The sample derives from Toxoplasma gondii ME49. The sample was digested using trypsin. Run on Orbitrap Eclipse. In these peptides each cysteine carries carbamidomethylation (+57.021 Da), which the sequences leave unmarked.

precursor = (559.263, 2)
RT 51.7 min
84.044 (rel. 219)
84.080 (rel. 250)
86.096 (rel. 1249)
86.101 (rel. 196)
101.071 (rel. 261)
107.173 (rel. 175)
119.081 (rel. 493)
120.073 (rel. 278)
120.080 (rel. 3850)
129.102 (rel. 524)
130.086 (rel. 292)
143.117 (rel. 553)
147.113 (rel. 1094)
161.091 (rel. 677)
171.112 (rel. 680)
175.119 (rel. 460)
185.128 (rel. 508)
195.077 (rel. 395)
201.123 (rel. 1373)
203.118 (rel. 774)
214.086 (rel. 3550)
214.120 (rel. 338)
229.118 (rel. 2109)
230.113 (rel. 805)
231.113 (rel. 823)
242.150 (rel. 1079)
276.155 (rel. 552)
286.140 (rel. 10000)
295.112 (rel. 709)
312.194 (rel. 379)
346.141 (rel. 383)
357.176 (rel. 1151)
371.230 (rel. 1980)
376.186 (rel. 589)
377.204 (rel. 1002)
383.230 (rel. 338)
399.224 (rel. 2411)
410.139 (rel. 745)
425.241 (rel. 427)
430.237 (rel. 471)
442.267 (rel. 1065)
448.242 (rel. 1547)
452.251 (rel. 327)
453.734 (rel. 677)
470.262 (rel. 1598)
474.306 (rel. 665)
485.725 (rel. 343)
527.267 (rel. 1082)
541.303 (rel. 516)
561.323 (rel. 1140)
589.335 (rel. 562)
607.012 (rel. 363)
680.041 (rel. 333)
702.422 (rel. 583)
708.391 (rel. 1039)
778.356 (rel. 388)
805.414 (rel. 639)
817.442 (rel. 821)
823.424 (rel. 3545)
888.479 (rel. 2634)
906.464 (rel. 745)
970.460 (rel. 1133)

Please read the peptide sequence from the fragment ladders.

Precursor record: m/z 559.263 | charge 2+ | neutral mass 1116.511 Da.

y ions, from the C-terminus, starting at water plus a proton (19.018):
y1 147.113: +128.095 = K
y2 276.155: +129.042 = E
y3 377.204: +101.049 = T
y4 448.242: +71.038 = A
y5 561.323: +113.081 = L/I
y6 708.391: +147.068 = F
y7 823.424: +115.033 = D
y8 970.460: +147.036 = M(+15.99)
Intact peptide (MH+) less the final y ion: 147.06 = F

b series, read from the N-terminus, starting from a proton (1.007):
b2 295.112: +294.105 = possibly F + M(+15.99), or M + Y (order not shown)
b3 410.139: +115.027 = D

It matches FM(+15.99)DFIATEK, which is 1116.516 Da by calculation. The mass differences alone cannot distinguish L from I.

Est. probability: 99%
Peak labels: 84.044: imm(E-H2O), 84.080: imm(K-NH3), 86.096: imm(L/I), 120.080: imm(F), 129.102: y1-H2O, 130.086: y1-NH3, 147.113: y1, 231.113: b2-CH4SO, 276.155: y2, 295.112: b2, 346.141: b3-CH4SO, 376.186: int. DFI, 377.204: y3, 410.139: b3, 430.237: y4-H2O, 448.242: y4, 453.734: y8-CH4SO^2, 485.725: y8^2, 527.267: precursor-CH4SO^2, 561.323: y5, 708.391: y6, 805.414: y7-H2O, 823.424: y7, 906.464: y8-CH4SO, 970.460: y8